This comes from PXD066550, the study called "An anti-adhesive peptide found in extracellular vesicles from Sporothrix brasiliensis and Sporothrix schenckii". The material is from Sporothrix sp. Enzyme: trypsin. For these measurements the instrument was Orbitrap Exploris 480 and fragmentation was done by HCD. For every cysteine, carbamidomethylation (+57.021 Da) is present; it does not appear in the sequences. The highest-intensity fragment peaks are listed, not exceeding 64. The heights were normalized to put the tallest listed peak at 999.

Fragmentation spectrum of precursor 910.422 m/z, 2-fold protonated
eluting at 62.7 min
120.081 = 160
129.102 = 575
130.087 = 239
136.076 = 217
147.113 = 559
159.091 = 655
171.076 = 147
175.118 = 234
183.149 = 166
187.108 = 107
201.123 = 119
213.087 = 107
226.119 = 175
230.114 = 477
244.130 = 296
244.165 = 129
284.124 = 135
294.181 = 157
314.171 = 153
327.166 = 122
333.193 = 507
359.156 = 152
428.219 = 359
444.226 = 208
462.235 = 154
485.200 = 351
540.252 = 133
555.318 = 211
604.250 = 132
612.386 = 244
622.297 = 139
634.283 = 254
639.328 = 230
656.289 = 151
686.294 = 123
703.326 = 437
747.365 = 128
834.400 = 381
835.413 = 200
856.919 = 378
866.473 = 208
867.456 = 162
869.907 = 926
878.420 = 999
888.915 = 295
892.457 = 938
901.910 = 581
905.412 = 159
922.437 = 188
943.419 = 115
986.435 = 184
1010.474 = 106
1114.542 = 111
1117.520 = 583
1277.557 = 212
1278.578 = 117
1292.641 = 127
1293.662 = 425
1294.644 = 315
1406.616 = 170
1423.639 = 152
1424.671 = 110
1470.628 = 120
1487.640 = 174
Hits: {"(carb)-RM(ox)GAEVPADSLGDEWK": "80%", "anything else": "20%"}
Observed mass: 1818.829 Da
Peaks accounted for:
120.081 = 160 ?
129.102 = 575 y1-H2O
130.087 = 239 y1-NH3
136.076 = 217 ?
147.113 = 559 y1
159.091 = 655 imm W
171.076 = 147 ?
175.118 = 234 ?
183.149 = 166 ?
187.108 = 107 ?
201.123 = 119 ?
213.087 = 107 ?
226.119 = 175 ?
230.114 = 477 ?
244.130 = 296 ?
244.165 = 129 ?
284.124 = 135 int(PAD)
294.181 = 157 ?
314.171 = 153 ?
327.166 = 122 ?
333.193 = 507 y2
359.156 = 152 ?
428.219 = 359 ?
444.226 = 208 y3-H2O
462.235 = 154 y3
485.200 = 351 ?
540.252 = 133 b5-CH4SO
555.318 = 211 ?
604.250 = 132 b5
612.386 = 244 ?
622.297 = 139 b12^2
634.283 = 254 y5
639.328 = 230 ?
656.289 = 151 ?
686.294 = 123 b6-NH3
703.326 = 437 b6
747.365 = 128 y6
834.400 = 381 y7
835.413 = 200 ?
856.919 = 378 ?
866.473 = 208 ?
867.456 = 162 ?
869.907 = 926 ?
878.420 = 999 prec-CH4SO^2
888.915 = 295 ?
892.457 = 938 ?
901.910 = 581 prec-NH3^2
905.412 = 159 ?
922.437 = 188 b9-CH4SO
943.419 = 115 ?
986.435 = 184 b9
1010.474 = 106 ?
1114.542 = 111 ?
1117.520 = 583 y10
1277.557 = 212 ?
1278.578 = 117 ?
1292.641 = 127 ?
1293.662 = 425 ?
1294.644 = 315 ?
1406.616 = 170 ?
1423.639 = 152 b14-CH4SO
1424.671 = 110 ?
1470.628 = 120 b14-NH3
1487.640 = 174 b14